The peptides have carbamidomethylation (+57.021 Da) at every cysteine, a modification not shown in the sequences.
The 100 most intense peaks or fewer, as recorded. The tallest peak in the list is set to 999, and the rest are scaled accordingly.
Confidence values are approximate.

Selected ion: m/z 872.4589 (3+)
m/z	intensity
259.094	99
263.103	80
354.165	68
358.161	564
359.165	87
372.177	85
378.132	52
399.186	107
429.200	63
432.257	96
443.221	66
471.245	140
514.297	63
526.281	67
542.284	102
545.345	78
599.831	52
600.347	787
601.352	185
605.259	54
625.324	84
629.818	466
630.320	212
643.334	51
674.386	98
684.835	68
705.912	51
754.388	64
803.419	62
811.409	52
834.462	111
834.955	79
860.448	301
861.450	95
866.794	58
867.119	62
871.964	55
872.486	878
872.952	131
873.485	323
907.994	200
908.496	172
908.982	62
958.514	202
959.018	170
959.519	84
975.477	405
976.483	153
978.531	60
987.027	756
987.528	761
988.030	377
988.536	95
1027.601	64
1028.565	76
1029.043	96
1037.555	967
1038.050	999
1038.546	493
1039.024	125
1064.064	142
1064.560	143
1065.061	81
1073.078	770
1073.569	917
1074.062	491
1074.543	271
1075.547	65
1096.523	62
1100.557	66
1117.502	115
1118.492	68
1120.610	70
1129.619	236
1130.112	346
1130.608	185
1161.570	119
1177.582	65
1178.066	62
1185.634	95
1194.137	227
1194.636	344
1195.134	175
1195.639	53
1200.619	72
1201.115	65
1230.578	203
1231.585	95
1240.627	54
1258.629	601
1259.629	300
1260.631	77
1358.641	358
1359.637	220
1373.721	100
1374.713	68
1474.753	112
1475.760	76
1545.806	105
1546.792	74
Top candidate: VEELATGTFQEVILDRVDPAGVTR
Chance of being right: 0.99
PTMs: none
Calculated monoisotopic mass: 2614.3602 Da
Intensity explained: 54%
Backbone bonds with an ion: 12 of 23
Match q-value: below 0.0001
Order not fixed by the main ion series: V1-E2, Q10-E11, V12-I13, L14-D18, P19-A20, G21-R24
Matched peaks:
internal EE	259.094
internal EEL-H2O	354.165
b3	358.161
b3 13C	359.165
internal EEL	372.177
y4	432.257
b4	471.245
b5	542.284
y11^2	599.831
y6	600.347
y6 13C	601.352
b6-H2O	625.324
b6	643.334
y13^2	705.912
y15^2	834.462
y16^2	907.994
y16^2 13C	908.496
y17^2	958.514
y17^2 13C	959.018
y17^2 13C2	959.519
y18-NH3^2	978.531
y18^2	987.027
y18^2 13C	987.528
y18^2 13C2	988.030
y18^2 13C3	988.536
y19-NH3^2	1029.043
y19^2	1037.555
y19^2 13C	1038.050
y19^2 13C2	1038.546
y20-H2O^2	1064.064
y20-H2O^2 13C	1064.560
y20-H2O^2 13C2	1065.061
y20^2	1073.078
y21-H2O^2	1120.610
y21^2	1129.619
y21^2 13C	1130.112
y21^2 13C2	1130.608
y22-NH3^2	1185.634
y22^2	1194.137
y22^2 13C	1194.636
y22^2 13C2	1195.134
y22^2 13C3	1195.639

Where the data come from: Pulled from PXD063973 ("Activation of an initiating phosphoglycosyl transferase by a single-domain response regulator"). Sample: Myxococcus xanthus DK 1622. The study asks how the phosphorylated single-domain response regulator EpsW activates exopolysaccharide biosynthesis in Myxococcus xanthus. It compares whole-cell proteomes of an epsW deletion mutant and wild type, and uses MiniTurbo proximity labelling (mTurbo-EpsW versus an sfGFP-mTurbo control) in wild type, difE and difD difG mutant backgrounds to find EpsW interaction partners. The sample: strain: DK1622 background; material: cells. The digesting enzyme was trypsin. Acquisition details: instrument Orbitrap Exploris 480, fragmentation HCD.